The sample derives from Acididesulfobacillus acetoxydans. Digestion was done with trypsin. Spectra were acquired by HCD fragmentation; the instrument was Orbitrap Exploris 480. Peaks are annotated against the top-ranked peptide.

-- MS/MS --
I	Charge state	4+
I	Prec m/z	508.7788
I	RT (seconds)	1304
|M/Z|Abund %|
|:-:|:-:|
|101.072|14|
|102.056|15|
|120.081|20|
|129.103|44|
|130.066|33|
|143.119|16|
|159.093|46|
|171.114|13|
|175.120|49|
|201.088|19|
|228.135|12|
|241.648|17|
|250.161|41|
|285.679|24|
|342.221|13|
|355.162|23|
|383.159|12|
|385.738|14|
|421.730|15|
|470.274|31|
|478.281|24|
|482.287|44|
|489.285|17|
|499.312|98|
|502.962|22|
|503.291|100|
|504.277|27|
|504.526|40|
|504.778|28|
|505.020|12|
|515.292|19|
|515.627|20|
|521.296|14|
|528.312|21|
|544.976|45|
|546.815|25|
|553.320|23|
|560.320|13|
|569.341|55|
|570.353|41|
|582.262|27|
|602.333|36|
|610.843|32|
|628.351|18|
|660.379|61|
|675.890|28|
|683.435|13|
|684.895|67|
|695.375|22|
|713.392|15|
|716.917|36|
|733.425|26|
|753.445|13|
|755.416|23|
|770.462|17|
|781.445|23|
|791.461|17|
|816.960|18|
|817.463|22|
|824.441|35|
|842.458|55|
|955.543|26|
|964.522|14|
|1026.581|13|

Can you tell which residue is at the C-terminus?
Residue: arginine (R).

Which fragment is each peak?
175.120 = y1 | 560.320 = y4 | 964.522 = y7 | 546.815 = y8++ | 610.843 = y9++ | 660.379 = y10++ | 716.917 = y11++ | 478.281 = y11+++ | 781.445 = y12++ | 521.296 = y12+++ | 816.960 = y13++ | 544.976 = y13+++ | 817.463 = y6-H2O | 602.333 = y9-NH3++ | 383.159 = b4-NH3 | 101.072 = a1 | 504.277 = parent-H2O++++ | 504.526 = parent-NH3++++ | 102.056 = imm. E | 120.081 = imm. F | 504.778 = parent-NH3++++ 13C

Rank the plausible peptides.
QGDVAEIVQKEFKEKQR, near certain, 99%
Probable second peptide in the scan: RLAEVWSLAPARR (3+), giving 470.274 = b4 | 499.312 = y4 | 569.341 = b5 | 570.353 = y5 | 683.435 = y6 | 770.462 = y7 | 842.458 = b7 | 955.543 = b8 | 1026.581 = b9